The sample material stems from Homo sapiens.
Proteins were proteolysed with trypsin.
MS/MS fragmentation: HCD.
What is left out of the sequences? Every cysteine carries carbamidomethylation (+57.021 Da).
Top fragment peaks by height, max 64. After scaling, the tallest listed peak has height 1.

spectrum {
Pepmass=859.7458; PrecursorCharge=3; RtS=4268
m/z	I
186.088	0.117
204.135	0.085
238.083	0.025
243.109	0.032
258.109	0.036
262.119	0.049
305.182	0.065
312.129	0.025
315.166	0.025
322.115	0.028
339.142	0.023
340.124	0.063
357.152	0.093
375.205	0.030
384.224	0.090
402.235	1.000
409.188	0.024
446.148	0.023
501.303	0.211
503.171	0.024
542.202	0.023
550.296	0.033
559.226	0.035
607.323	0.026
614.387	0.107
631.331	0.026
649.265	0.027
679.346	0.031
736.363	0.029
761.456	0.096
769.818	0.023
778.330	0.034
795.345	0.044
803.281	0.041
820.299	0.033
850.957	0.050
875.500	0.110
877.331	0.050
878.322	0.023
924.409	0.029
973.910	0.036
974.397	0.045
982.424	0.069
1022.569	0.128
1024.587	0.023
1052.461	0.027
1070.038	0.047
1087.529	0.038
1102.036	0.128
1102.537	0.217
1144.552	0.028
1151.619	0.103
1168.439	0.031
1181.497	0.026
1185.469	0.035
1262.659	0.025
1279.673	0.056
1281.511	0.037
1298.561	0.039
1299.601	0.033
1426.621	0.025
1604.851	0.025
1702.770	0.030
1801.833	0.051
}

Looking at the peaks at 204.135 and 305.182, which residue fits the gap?
The gap amounts to 101.047; the matching residue is threonine (T) at residue mass 101.048.

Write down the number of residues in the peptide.
Length: 24 residues.

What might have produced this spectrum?
GQGNW(+15.99)NM(+15.99)GPPGGLQEFNFIVPTGK, 90%

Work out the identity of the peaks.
[(186.088, "b2"), (204.135, "y2"), (243.109, "b3"), (258.109, "internal QE"), (262.119, "internal FN"), (305.182, "y3"), (339.142, "b4-H2O"), (340.124, "b4-NH3"), (357.152, "b4"), (375.205, "internal NFI"), (384.224, "y4-H2O"), (402.235, "y4"), (409.188, "internal FNF"), (501.303, "y5"), (542.202, "b5-NH3"), (550.296, "internal PPGGLQ"), (559.226, "b5"), (614.387, "y6"), (631.331, "y11-H2O(2+)"), (761.456, "y7"), (803.281, "b7-NH3"), (820.299, "b7"), (850.957, "y16(2+)"), (875.500, "y8"), (877.331, "b8"), (1022.569, "y9"), (1102.036, "y20-H2O(2+)"), (1102.537, "y20-NH3(2+)"), (1151.619, "y10"), (1168.439, "b12-NH3"), (1185.469, "b12"), (1279.673, "y11"), (1298.561, "b13"), (1426.621, "b14")]

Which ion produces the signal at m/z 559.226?
Assignment for m/z 559.226: b5, i.e. the first 5 residues (GQGNW), charge 1+.

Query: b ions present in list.
b2, b3, b4, b5, b7, b8, b12, b13 and b14.

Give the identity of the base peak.
m/z 402.235 = y4; the last 4 residues (PTGK), charge 1+.

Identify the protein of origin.
Far upstream element-binding protein 1 (FUBP1, Q96AE4), residues 364 to 387.